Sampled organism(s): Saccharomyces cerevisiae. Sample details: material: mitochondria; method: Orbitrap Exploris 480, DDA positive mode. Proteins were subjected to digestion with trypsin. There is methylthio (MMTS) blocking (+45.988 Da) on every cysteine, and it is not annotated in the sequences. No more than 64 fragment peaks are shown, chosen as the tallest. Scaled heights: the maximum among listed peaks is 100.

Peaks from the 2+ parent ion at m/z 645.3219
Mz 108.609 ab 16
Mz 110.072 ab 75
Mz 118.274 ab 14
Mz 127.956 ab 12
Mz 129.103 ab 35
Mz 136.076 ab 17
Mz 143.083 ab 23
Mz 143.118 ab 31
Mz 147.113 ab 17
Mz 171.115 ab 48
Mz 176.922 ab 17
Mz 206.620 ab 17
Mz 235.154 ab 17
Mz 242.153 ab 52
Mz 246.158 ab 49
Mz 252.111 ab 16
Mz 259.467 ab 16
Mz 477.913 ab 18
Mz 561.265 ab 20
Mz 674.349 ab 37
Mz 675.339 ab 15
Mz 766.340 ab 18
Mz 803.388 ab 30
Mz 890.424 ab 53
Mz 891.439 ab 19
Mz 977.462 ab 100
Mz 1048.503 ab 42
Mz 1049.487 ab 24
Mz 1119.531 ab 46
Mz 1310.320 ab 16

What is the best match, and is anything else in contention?
#1 VAAASSEIEADAR, probability 0.99

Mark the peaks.
143.083  int(AA)
143.118  a2
171.115  b2
242.153  b3
246.158  y2
561.265  y5
674.349  y6
803.388  y7
890.424  y8
977.462  y9
1048.503  y10
1119.531  y11

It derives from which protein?
Homoaconitase, mitochondrial (LYS4, P49367), residues 375 to 387.